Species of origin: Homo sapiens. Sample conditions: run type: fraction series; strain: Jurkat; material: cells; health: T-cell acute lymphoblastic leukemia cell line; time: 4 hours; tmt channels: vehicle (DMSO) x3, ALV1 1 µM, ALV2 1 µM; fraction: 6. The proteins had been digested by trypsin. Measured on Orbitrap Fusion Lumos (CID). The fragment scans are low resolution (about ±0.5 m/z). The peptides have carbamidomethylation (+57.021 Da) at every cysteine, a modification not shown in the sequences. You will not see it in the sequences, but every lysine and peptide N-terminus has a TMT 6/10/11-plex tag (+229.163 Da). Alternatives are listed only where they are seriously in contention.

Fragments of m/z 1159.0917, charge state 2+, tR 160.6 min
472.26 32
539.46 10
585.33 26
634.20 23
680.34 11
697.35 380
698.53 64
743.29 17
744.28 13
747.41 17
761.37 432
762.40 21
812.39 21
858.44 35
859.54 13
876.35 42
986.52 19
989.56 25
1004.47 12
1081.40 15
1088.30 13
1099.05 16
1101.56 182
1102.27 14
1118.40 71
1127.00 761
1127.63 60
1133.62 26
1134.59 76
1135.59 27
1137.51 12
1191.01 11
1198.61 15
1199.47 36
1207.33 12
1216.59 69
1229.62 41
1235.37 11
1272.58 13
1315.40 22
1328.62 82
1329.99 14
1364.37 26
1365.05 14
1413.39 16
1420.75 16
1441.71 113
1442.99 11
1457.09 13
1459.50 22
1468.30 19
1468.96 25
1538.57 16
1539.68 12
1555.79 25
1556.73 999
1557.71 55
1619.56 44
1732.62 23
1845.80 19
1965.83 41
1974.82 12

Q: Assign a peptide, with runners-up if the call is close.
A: {"IELLCQDQVLDPNM(ox)DLR": "99%"}

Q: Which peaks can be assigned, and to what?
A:
| m/z | ion |
|---|---|
| 472.26 | b2 |
| 585.33 | b3 |
| 761.37 | y6 |
| 762.40 | y6 iso1 |
| 876.35 | y7 |
| 986.52 | b6 |
| 989.56 | y8 |
| 1101.56 | b7 |
| 1198.61 | y10-H2O |
| 1199.47 | y10-NH3 |
| 1216.59 | y10 |
| 1229.62 | b8 |
| 1328.62 | b9 |
| 1441.71 | b10 |
| 1556.73 | b11 |
| 1557.71 | b11 iso1 |
| 1619.56 | y13 |